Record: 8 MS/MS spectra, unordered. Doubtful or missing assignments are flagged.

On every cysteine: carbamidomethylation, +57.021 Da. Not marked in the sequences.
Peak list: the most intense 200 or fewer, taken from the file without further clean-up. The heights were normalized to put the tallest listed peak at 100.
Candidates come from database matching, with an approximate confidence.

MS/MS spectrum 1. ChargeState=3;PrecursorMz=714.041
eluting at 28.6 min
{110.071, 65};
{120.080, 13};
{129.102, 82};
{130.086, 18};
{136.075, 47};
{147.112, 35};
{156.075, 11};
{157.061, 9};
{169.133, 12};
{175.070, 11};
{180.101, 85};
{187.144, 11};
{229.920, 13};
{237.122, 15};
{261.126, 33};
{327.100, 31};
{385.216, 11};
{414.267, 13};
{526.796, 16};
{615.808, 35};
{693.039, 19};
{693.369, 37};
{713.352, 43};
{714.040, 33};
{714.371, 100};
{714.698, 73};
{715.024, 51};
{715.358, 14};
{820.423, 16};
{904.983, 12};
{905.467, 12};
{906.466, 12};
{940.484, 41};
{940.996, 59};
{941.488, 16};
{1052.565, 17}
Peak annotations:
129.10  y1-18
940.48  y18(2+)
147.11  y1
714.04  precursor(3+)
261.13  b2
130.09  y1-17
1052.57  y10
526.80  y10(2+)
414.27  y4
904.98  y17(2+)
First choice: IM[+15.9949]AGIDKDIDGEARPQPGLK (90%)
Monoisotopic mass: 2139.0994 Da
Organism: Vibrio cholerae
Measured neutral mass: 2139.101 Da

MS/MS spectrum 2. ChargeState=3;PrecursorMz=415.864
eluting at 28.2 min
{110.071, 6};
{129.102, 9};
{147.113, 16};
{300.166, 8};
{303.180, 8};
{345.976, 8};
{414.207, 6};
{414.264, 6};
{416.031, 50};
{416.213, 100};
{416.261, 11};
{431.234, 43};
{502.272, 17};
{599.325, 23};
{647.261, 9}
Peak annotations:
431.23  y3
599.33  y5
502.27  y4
647.26  b5
303.18  y2
300.17  y5(2+)
110.07  H immonium
414.21  y3-17
First choice: M[+15.9949]NHFTPAQQR (90%)
Monoisotopic mass: 1244.5720 Da
Organism: Vibrio cholerae
Measured neutral mass: 1244.570 Da

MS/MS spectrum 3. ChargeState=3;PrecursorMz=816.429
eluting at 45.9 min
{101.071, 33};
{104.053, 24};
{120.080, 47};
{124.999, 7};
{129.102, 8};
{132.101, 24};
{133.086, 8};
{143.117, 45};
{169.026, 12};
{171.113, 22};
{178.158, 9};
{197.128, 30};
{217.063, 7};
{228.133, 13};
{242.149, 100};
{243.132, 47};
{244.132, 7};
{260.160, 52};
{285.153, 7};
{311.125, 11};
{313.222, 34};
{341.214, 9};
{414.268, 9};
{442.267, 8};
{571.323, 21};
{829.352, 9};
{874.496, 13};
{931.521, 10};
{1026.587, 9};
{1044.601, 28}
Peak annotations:
242.15  y2-18
260.16  y2
243.13  y2-17
120.08  F immonium
143.12  a2
313.22  a4
101.07  Q immonium
1044.60  b11
132.10  y1
104.05  M immonium
171.11  b2
571.32  b6-18
228.13  b3
874.50  b9
931.52  b10
341.21  b4
1026.59  b11-18
414.27  a5
442.27  b5
285.15  int(GVQ)
First choice: GLGITFITAGLMALGFM[+15.9949]SFSGVQL (55%); GLGITFITAGLM[+15.9949]ALGFMSFSGVQL (30%)
Same sequence; the site is what is uncertain.
Organism: Vibrio cholerae
Measured neutral mass: 2446.265 Da

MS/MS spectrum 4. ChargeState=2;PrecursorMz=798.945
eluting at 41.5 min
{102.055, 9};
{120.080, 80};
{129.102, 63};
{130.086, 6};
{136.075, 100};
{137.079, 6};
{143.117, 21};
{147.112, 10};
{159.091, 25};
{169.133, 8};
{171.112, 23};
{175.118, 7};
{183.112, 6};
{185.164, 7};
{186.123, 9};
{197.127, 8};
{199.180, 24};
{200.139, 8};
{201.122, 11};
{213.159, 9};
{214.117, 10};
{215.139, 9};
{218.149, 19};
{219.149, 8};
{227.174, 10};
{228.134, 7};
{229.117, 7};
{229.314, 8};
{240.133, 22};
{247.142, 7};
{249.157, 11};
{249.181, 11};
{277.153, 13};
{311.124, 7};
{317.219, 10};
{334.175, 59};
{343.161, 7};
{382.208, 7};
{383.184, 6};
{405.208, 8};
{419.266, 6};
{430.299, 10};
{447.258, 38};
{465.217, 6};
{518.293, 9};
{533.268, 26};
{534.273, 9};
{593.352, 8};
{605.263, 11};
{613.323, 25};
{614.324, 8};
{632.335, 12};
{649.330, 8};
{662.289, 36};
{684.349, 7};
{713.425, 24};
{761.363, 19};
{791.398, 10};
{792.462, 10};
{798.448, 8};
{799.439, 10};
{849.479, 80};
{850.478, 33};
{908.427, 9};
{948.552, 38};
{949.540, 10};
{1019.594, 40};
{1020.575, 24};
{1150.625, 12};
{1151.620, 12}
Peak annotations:
136.08  Y immonium
849.48  y9
129.10  y1-18
334.18  b3
1019.59  y11
447.26  b4
948.55  y10
850.48  y9 M+1
171.11  b2
143.12  a2
218.15  y2
277.15  int(YL)
1150.63  y12
1151.62  y12 M+1
249.16  int(YL-28)
201.12  y2-17
214.12  int(VGG)
792.46  y8
147.11  y1
317.22  y3
430.30  y4
213.16  int(LV)
649.33  b6
200.14  y2-18
185.16  int(LV-28)
228.13  int(AVG)
130.09  y1-17
137.08  Y immonium M+1
419.27  a4
First choice: AVYLMAVGGAAYLVAK (99%)
Monoisotopic mass: 1595.8745 Da
Organism: Vibrio cholerae
Measured neutral mass: 1595.875 Da

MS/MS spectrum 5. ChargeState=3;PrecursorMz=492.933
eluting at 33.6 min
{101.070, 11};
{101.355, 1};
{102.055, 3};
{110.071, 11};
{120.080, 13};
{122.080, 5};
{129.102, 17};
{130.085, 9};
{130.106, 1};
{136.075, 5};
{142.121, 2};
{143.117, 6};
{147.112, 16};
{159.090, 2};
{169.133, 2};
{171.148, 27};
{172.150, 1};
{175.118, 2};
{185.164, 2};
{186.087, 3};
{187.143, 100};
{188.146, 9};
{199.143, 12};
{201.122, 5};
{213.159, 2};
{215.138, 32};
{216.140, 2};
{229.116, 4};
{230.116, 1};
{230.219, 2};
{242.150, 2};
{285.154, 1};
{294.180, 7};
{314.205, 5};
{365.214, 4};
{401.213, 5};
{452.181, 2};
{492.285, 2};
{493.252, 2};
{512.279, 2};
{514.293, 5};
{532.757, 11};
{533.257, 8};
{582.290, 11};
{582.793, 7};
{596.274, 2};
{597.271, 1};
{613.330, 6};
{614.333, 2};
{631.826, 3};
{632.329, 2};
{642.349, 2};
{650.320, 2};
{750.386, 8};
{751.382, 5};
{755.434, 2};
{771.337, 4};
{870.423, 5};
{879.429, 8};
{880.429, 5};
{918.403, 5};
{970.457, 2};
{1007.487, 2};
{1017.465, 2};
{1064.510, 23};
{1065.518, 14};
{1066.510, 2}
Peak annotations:
187.14  a2
215.14  b2
171.15  int(VV-28)
1064.51  y9
129.10  y1-18
147.11  y1
1065.52  y9 M+1
120.08  F immonium
199.14  int(VV)
101.07  Q immonium
582.29  y10(2+)
532.76  y9(2+)
110.07  H immonium
130.09  y1-17
188.15  a2 M+1
533.26  y9(2+) M+1
750.39  y6
879.43  y7
294.18  y2
582.79  y10(2+) M+1
613.33  y5
314.21  b3
880.43  y7 M+1
751.38  y6 M+1
365.21  y3
631.83  y11(2+)
102.06  E immonium
186.09  int(GQ)
632.33  y11(2+) M+1
185.16  int(LV-28)
216.14  b2 M+1
512.28  y4
1007.49  y8
614.33  y5 M+1
213.16  int(LV)
172.15  int(VV-28) M+1
285.15  int(VGQ)
130.11  y1-18 M+1
First choice: TLVVGQEHTFAFK (99%)
Monoisotopic mass: 1475.7773 Da
Organism: Vibrio cholerae
Measured neutral mass: 1475.777 Da

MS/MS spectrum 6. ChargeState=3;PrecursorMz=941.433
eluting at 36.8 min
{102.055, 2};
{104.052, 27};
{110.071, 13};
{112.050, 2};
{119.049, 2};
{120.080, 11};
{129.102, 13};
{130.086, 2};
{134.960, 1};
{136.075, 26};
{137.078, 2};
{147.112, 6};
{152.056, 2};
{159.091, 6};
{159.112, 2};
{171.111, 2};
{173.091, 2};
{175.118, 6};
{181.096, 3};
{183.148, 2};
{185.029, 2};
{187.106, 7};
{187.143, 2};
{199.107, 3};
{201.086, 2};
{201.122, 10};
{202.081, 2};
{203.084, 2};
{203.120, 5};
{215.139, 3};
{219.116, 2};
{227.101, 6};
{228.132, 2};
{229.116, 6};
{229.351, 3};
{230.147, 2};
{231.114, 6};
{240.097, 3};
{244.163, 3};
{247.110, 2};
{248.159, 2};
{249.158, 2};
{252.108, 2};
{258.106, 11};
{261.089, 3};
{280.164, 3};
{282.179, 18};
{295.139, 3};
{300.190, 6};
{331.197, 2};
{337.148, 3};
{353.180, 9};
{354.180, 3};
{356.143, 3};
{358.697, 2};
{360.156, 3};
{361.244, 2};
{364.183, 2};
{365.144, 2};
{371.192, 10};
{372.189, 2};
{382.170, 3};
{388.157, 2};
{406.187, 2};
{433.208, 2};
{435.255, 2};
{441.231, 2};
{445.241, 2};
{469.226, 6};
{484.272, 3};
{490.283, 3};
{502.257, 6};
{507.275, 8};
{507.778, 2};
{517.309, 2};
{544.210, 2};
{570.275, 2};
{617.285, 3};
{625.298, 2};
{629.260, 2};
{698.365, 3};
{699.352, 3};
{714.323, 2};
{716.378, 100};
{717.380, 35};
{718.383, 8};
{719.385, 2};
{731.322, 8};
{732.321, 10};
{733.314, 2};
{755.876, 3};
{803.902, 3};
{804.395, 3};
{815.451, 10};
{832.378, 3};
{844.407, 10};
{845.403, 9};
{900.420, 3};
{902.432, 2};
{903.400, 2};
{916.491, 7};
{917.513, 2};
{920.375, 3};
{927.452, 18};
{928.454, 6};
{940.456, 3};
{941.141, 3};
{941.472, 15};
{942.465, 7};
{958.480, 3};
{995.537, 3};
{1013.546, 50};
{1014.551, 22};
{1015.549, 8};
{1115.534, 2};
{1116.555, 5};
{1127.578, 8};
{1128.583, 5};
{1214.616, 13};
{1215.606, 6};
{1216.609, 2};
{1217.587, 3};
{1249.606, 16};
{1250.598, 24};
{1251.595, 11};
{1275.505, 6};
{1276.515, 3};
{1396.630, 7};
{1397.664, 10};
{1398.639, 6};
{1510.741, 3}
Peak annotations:
716.38  y6
1013.55  y9
717.38  y6 M+1
104.05  M immonium
136.08  Y immonium
1014.55  y9 M+1
282.18  b3-18
1214.62  y11
129.10  y1-18
815.45  y7
201.12  int(SI)
844.41  y16-18(2+)
718.38  y6 M+2
507.28  y9(2+)
1127.58  y10
1015.55  y9 M+2
916.49  y8
187.11  b2
469.23  int(PEEL)
300.19  b3
147.11  y1
227.10  int(PE)
1128.58  y10 M+1
995.54  y9-18
215.14  int(LT)
490.28  y4
356.14  int(PEE)
181.10  int(PT-18)
199.11  int(PT)
698.37  y6-18
699.35  y6-17
171.11  int(PT-28)
361.24  y3
159.11  a2
203.08  int(MA)
507.78  y9(2+) M+1
248.16  y2
102.06  E immonium
358.70  y6(2+)
719.39  y6 M+3
202.08  int(SN)
445.24  b4-18
187.14  int(LT-28)
130.09  y1-17
364.18  int(SIY)
137.08  Y immonium M+1
570.28  int(PEELT)
230.15  y2-18
First choice: VSIYSSSDDYTGMAMSNPTVPEELTK (90%)
Monoisotopic mass: 2821.2674 Da
Organism: Vibrio cholerae
Measured neutral mass: 2821.277 Da

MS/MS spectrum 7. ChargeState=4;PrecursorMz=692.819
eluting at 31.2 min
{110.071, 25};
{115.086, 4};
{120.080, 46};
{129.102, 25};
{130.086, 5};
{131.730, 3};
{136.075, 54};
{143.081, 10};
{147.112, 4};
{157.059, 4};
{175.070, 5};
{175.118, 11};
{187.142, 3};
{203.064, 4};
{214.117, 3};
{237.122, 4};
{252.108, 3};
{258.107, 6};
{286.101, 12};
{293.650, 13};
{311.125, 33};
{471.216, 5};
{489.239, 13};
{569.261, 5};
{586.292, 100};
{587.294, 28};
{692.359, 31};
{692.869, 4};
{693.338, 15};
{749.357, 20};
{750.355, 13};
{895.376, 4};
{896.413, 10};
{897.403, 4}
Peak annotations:
586.29  y5
136.08  Y immonium
120.08  F immonium
587.29  y5 M+1
110.07  H immonium
749.36  y6
489.24  y4
750.36  y6 M+1
293.65  y5(2+)
175.12  y1
143.08  b2
896.41  y7
258.11  int(QE)
569.26  y5-17
175.07  int(SS)
471.22  b5
115.09  a2
203.06  int(SD)
157.06  int(SS-18)
214.12  b3
First choice: AAAQESGATVHMGVTASSDTFYPGQER (90%)
Monoisotopic mass: 2767.2508 Da
Organism: Vibrio cholerae
Measured neutral mass: 2767.247 Da

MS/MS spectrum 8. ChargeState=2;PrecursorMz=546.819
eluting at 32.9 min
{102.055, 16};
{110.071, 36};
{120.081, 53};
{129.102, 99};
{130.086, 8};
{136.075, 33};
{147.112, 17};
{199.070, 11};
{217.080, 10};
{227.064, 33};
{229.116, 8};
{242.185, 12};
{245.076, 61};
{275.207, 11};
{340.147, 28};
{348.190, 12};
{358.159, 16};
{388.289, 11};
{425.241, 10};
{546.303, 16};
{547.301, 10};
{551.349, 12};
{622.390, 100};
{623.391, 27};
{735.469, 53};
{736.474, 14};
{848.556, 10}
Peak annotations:
622.39  y5
129.10  y1-18
245.08  b2
735.47  y6
136.08  Y immonium
227.06  b2-18
340.15  b3-18
623.39  y5 M+1
147.11  y1
102.06  a1
358.16  b3
736.47  y6 M+1
242.19  int(LK)
551.35  y4
348.19  int(IAY)
388.29  y3
275.21  y2
848.56  y7
217.08  a2
229.12  int(DL)
130.09  y1-17
First choice: EDLIAYLKK (99%)
Monoisotopic mass: 1091.6227 Da
Measured neutral mass: 1091.623 Da

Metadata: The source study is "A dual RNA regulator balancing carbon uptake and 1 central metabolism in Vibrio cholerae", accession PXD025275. Source species: Vibrio cholerae O1 biovar El Tor str. N16961. Sample conditions: material: cell lysate immunoprecipitate; genotype: wild type with empty vector control; treatment: anti-FLAG pull-down; medium: LB; time: mid-log phase. The sample was digested using trypsin. The fragmentation method was HCD, and the measurements were made on Q Exactive Plus.